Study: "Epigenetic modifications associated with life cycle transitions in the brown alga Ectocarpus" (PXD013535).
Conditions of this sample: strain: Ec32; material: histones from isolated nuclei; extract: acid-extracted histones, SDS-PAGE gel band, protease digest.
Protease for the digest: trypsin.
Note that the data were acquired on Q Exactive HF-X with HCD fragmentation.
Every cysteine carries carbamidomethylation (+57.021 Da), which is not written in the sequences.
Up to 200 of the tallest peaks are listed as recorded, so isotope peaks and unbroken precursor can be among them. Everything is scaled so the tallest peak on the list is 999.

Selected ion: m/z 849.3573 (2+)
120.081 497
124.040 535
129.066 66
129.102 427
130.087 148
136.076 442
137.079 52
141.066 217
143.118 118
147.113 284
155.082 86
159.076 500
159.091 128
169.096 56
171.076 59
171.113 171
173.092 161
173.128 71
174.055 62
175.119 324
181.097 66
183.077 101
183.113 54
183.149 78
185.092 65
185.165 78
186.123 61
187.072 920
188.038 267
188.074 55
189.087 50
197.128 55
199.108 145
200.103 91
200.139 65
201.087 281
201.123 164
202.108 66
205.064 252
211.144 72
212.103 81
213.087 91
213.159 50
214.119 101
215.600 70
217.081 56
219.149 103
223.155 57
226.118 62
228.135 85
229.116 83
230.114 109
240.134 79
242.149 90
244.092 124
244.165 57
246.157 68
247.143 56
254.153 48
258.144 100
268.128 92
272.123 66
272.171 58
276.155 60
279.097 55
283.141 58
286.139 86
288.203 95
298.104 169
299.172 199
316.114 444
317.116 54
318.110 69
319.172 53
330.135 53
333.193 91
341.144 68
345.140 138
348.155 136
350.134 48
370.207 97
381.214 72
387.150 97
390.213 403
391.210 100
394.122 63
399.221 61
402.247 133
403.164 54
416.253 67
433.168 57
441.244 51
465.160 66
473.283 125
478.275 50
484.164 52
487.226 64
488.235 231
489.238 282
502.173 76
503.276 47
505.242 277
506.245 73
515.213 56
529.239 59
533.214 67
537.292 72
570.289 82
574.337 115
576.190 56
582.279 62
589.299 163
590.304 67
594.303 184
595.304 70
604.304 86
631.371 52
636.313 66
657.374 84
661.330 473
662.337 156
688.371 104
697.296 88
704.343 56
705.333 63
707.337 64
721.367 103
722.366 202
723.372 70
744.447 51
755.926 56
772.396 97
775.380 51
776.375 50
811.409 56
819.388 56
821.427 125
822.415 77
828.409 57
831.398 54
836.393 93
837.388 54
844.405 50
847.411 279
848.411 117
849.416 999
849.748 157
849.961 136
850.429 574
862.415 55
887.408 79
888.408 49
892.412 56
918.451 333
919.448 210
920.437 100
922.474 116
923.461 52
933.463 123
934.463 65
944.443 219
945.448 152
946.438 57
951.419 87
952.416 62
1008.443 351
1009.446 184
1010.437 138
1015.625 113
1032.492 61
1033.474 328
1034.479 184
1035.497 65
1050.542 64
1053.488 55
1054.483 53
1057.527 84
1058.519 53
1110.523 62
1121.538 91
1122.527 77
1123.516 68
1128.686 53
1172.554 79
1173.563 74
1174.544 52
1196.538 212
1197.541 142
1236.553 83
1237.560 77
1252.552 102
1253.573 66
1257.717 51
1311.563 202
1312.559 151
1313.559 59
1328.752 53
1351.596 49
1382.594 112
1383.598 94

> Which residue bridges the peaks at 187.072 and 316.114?
Gap of 129.042 observed, consistent with residue mass 129.043 for glutamate (E).

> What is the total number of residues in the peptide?
The peptide is 15 residues long.

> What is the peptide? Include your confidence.
#1 GEEADYDAWGVDGWK (prob. 99%)

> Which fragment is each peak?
{"129.102": "y1-H2O", "130.087": "y1-NH3", "136.076": "Imm-Y", "137.079": "Imm-Y iso1", "147.113": "y1", "159.076": "a2", "159.091": "Imm-W", "187.072": "b2", "188.074": "b2 iso1", "272.123": "internal GVD", "298.104": "b3-H2O", "316.114": "b3", "317.116": "b3 iso1", "333.193": "y2", "350.134": "internal ADY", "387.150": "b4", "390.213": "y3", "394.122": "internal DYD", "465.160": "internal ADYD", "484.164": "b5-H2O", "487.226": "y4-H2O", "502.173": "b5", "505.242": "y4", "506.245": "y4 iso1", "604.304": "y5", "661.330": "y6", "662.337": "y6 iso1", "847.411": "y7", "848.411": "y7 iso1", "918.451": "y8", "919.448": "y8 iso1", "1033.474": "y9", "1034.479": "y9 iso1", "1196.538": "y10", "1197.541": "y10 iso1", "1311.563": "y11", "1312.559": "y11 iso1", "1313.559": "y11 iso2", "1382.594": "y12", "1383.598": "y12 iso1"}

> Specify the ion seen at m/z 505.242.
Peak at m/z 505.242, assigned y4: the last 4 residues (DGWK), charge 1+.